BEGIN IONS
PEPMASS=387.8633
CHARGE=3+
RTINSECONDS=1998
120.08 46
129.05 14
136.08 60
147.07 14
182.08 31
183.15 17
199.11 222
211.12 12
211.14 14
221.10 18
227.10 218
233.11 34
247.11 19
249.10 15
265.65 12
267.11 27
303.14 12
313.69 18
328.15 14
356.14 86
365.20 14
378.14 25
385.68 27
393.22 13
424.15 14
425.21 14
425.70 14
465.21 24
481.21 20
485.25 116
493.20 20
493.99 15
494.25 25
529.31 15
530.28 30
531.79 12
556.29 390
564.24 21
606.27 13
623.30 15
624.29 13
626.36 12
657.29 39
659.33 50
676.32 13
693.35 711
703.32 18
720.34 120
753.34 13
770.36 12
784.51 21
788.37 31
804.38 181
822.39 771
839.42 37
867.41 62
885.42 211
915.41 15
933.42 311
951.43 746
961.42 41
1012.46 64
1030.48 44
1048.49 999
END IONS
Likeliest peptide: LPEEHARFY
Match confidence: 0.99
Modified residues: none; Elemental formula: C54H76N14O15; Precursor error: +5.7 ppm; Cleavages seen: 7 of 8; Order taken from the database: R7-F8
Fragment annotation: y8 at 1048.49 | y6 at 822.39 | y7 at 951.43 | y5 at 693.35 | y4 at 556.29 | y7-H2O at 933.42 | int(PE-CO) at 199.11 | int(PE) at 227.10 | y6-H2O at 804.38 | int(PEEHAR) at 720.34 | y3 at 485.25 | int(PEE) at 356.14 | Y immonium at 136.08 | F immonium at 120.08 | y8-H2O at 1030.48 | y1 at 182.08 | int(EH) at 267.11 | int(EHAR) at 494.25 | int(PEEHA) at 564.24 | int(PEEH) at 493.20 | a2 at 183.15 | int(EH-H2O) at 249.10 | b2 at 211.14 | int(HAR) at 365.20 | y5-NH3 at 676.32

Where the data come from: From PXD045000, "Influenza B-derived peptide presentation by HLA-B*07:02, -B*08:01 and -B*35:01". The biological material was derived from Homo sapiens. The sample: strain: C1R.B*35:01; material: B-lymphoblastoid cells; genotype: transfected with HLA-B*35:01; treatment: uninfected; extract: HLA class I peptides immunopurified with W6/32 antibody; fraction: pool 6. Digestion protocol: none (no protease). Instrument | Q Exactive.